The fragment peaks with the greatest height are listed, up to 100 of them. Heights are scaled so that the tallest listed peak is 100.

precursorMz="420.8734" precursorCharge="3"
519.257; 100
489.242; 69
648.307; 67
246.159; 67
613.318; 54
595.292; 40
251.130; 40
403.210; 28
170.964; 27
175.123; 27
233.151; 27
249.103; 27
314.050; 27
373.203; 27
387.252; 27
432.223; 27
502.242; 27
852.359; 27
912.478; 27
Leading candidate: QLLEEESREQ - high, 90%
Monoisotopic mass: 1259.5994 Da
Error: -0.8 ppm
Matched intensity: 33%
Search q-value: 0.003
Measured neutral mass: 1259.598 Da
Labelled peaks: 432.223 y3, 519.257 y4, 613.318 b5, 648.307 y5

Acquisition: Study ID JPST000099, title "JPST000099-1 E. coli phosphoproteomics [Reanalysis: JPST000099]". The biological source of the sample is Escherichia coli. Conditions of this sample: extract: phosphopeptide enrichment. Digestion: trypsin. These spectra were measured on TripleTOF 5600.